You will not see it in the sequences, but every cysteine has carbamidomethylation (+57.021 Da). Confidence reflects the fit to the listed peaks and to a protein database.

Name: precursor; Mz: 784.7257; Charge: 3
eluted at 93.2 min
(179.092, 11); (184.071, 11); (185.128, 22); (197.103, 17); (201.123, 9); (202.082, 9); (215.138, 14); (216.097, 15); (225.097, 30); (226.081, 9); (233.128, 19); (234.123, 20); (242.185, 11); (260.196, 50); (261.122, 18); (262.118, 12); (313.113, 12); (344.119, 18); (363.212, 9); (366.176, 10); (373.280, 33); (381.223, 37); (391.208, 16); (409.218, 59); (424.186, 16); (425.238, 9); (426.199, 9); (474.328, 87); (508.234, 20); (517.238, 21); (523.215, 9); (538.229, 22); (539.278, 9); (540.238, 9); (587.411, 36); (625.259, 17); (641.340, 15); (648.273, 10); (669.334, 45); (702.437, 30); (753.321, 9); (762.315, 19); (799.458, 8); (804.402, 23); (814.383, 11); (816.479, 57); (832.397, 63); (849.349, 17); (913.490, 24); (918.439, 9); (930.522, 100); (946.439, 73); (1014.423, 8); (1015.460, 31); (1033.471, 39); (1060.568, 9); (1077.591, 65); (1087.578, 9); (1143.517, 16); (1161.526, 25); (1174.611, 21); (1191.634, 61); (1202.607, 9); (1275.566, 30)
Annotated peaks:
internal NS-H2O 184.07
b(2) 185.13
internal SH-CO 197.10
internal IS 201.12
internal NS 202.08
internal IT 215.14
internal SQ 216.10
internal SH 225.10
internal PY-CO 233.13
internal NF-CO 234.12
y(2)-H2O 242.19
y(2) 260.20
internal PY 261.12
internal NF 262.12
internal NND 344.12
y(3) 373.28
a(4) 381.22
b(4)-H2O 391.21
b(4) 409.22
internal PYY 424.19
y(4) 474.33
b(9)-H2O++ 508.23
b(9)++ 517.24
internal PYYN 538.23
y(5) 587.41
internal PYYNS 625.26
a(6) 641.34
b(6) 669.33
y(6) 702.44
internal PYYNSQ 753.32
y(7)-NH3 799.46
a(7) 804.40
b(7)-H2O 814.38
y(7) 816.48
b(7) 832.40
y(8)-NH3 913.49
a(8) 918.44
y(8) 930.52
b(8) 946.44
b(9)-H2O 1015.46
b(9) 1033.47
y(9)-NH3 1060.57
y(9) 1077.59
b(10)-H2O 1143.52
b(10) 1161.53
y(10)-NH3 1174.61
y(10) 1191.63
b(11) 1275.57
Best hit: AISHPYYNSQNFNNDITLLK
Match confidence: 99%
Mods: none | Monoisotopic mass: 2351.1546 Da | Intensity explained: 89% | Bond coverage: 15 of 19 | Neutral mass: 2351.155 Da | Order taken from the database: A1-I2, S3-H4, P5-Y6, L19-K20

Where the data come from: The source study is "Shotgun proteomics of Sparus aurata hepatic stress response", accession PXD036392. The sample is from Sparus aurata. Experimental condition: material: liver; trial: hypoxia; time: 48 h. Enzyme used for proteolysis: trypsin. Instrument = Q Exactive.